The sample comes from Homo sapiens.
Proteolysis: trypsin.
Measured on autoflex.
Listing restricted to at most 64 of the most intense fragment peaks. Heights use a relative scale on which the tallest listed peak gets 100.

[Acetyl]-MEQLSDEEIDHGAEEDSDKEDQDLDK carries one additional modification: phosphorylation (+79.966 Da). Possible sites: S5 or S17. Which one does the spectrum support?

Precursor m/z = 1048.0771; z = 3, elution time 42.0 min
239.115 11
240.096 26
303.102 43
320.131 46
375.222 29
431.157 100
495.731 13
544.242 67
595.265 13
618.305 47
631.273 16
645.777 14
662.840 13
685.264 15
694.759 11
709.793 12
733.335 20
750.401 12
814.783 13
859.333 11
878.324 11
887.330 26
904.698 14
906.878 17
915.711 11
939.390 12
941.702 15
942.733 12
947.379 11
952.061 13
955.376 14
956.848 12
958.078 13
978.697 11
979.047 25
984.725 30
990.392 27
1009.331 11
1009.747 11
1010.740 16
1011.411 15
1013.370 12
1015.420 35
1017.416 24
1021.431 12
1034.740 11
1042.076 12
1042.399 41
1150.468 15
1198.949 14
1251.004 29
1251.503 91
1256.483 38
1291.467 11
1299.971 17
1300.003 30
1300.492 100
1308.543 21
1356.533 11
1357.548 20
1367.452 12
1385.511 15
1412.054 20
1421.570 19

Modification at S17 explains b5 at 631.273, y15²⁺ at 887.330 and y21²⁺ at 1256.483; modification at S5 does not. The modified site is S17, giving [Acetyl]-MEQLSDEEIDHGAEEDS[Phospho]DKEDQDLDK.

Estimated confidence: 0.99
Assignments: 303.102 (b2) | 375.222 (y3) | 431.157 (b3) | 495.731 (y8²⁺) | 544.242 (b4) | 618.305 (y5) | 631.273 (b5) | 685.264 (y11-H2O²⁺) | 709.793 (y12-H3PO4²⁺) | 733.335 (y6) | 814.783 (y13-NH3²⁺) | 878.324 (y15-H2O²⁺) | 887.330 (y15²⁺) | 906.878 (y16-H3PO4²⁺) | 947.379 (y24³⁺) | 990.392 (y25³⁺) | 1013.370 (y17²⁺) | 1015.420 (precursor-H3PO4³⁺) | 1042.076 (precursor-H2O³⁺) | 1042.399 (precursor-NH3³⁺) | 1198.949 (y20²⁺) | 1251.004 (y22-H3PO4²⁺) | 1256.483 (y21²⁺) | 1291.467 (y22-NH3²⁺) | 1300.003 (y22²⁺) | 1356.533 (y23²⁺) | 1412.054 (y24-NH3²⁺)